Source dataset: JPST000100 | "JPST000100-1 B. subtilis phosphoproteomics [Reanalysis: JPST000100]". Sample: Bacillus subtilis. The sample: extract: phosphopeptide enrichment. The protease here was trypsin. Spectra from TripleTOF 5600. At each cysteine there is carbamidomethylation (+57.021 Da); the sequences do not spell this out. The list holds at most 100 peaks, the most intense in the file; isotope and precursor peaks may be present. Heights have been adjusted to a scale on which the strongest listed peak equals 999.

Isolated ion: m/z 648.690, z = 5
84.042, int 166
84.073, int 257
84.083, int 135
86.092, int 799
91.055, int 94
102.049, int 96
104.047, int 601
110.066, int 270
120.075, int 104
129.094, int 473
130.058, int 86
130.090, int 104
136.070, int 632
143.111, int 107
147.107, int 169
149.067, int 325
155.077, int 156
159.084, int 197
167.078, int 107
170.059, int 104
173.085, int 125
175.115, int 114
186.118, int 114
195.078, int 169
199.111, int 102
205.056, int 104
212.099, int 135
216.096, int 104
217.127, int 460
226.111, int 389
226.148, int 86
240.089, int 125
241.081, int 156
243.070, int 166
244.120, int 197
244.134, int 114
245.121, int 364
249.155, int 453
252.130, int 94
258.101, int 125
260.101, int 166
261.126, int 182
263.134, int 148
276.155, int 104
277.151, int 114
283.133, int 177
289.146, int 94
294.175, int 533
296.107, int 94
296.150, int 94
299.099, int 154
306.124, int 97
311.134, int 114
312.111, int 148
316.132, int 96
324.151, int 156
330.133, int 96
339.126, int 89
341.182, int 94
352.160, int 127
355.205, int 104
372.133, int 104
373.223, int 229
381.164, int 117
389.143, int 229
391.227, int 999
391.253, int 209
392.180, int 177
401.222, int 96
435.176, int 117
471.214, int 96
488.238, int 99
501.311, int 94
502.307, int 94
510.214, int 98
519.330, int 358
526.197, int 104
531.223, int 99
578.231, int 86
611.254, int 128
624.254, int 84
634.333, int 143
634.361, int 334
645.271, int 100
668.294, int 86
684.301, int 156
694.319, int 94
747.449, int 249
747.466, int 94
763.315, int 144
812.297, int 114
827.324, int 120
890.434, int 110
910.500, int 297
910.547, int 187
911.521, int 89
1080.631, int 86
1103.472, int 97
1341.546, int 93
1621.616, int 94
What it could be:
1) MQEAS[+79.9663]NGKDTM[+15.9949]TGHWEIM[+15.9949]GLYIDKPFK (35%)
2) MQEASNGKDT[+79.9663]M[+15.9949]TGHWEIM[+15.9949]GLYIDKPFK (30%)
3) MQEASNGKDTM[+15.9949]T[+79.9663]GHWEIM[+15.9949]GLYIDKPFK (20%)
Same sequence; the site is what is uncertain.
Protein match: Phosphopentomutase (drm, P46353); Protein's organism: Bacillus subtilis; Precursor neutral mass: 3238.414 Da
Assigned peaks (best match):
b2+: 260.101
y2-NH3+: 277.151
y2+: 294.175
y3-H2O+: 373.223
b3+: 389.143
y3+: 391.227
y4-NH3+: 502.307
y4+: 519.330
y5+: 634.361
parent-NH3^5: 645.271
y6+: 747.449
y7+: 910.500